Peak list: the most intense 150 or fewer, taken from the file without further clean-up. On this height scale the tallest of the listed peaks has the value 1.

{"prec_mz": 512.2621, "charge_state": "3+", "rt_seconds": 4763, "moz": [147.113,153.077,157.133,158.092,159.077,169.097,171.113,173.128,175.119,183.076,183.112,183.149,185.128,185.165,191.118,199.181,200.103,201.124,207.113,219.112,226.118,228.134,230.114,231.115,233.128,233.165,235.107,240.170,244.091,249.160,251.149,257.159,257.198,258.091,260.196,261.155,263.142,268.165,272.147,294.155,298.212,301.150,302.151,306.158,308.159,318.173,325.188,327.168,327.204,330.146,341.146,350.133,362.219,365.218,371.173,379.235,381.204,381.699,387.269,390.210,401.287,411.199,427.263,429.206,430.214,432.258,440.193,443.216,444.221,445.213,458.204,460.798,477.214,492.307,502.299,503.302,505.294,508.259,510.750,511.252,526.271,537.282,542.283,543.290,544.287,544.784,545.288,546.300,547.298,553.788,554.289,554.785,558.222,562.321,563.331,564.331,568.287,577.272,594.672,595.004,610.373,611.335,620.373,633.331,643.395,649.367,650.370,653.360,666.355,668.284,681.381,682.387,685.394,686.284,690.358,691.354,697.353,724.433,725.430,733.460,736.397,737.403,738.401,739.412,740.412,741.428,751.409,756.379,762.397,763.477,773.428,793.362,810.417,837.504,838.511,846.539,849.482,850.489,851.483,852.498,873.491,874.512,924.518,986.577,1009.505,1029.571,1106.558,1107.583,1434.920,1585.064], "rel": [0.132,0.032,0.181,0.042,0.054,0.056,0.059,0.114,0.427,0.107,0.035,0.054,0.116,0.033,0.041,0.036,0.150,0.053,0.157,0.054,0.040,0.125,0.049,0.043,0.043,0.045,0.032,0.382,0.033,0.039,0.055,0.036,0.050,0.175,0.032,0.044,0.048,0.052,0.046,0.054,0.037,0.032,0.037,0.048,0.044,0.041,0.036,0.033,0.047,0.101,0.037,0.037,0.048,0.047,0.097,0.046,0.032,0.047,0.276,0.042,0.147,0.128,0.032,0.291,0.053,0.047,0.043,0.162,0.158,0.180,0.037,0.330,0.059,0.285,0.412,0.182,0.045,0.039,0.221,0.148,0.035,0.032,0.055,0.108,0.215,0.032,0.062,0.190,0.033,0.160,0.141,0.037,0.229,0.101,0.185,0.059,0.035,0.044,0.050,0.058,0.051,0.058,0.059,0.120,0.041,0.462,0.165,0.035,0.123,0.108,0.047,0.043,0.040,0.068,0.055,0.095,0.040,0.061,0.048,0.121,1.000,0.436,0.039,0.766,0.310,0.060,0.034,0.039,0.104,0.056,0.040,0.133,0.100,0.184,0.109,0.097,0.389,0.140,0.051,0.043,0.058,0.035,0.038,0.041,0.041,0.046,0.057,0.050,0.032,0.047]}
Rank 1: AQTGAPC[Carbamidomethyl]LSFDIVR (0.99)
Mods: carbamidomethylation on C7; Chemical formula: C66H107N19O21S; Calculated mass: 1533.7610 Da; Precursor mass error: +2.3 ppm; Intensity explained: 37%; Protein match: Glutamate-rich WD repeat-containing protein 1 (GRWD1, Q9BQ67); Species: Homo sapiens; Order not shown by the fragments: A1-Q2, G4-A5, I12-V13
Ions assigned: 158.092 is y1-NH3, 175.119 is y1, 183.076 is b2-NH3, 200.103 is b2, 226.118 is int. GAP, 230.114 is int. TGA, 257.159 is y2-NH3, 301.150 is b3, 325.188 is y5^2+, 327.168 is int. TGAP, 341.146 is b4-NH3, 350.133 is int. SFD, 371.173 is int. PC[Carbamidomethyl]L, 387.269 is y3, 411.199 is b5-H2O, 429.206 is b5, 430.214 is b5 13C, 458.204 is int. PC[Carbamidomethyl]LS, 502.299 is y4, 503.302 is y4 13C, 508.259 is b6-H2O, 526.271 is b6, 553.788 is y9^2+, 554.289 is y9^2+ 13C, 649.367 is y5, 650.370 is y5 13C, 668.284 is b7-H2O, 686.284 is b7, 736.397 is y6, 737.403 is y6 13C, 738.401 is y6 13C2, 849.482 is y7, 850.489 is y7 13C, 1009.505 is y8, 1106.558 is y9

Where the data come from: The analysed material came from Homo sapiens. Sample conditions: strain: NB4; material: cells; medium: RPMI-1640; method: label-free nanoLC-MS/MS, Q Exactive, Top10 HCD. Digestion: trypsin. Fragmentation type: HCD.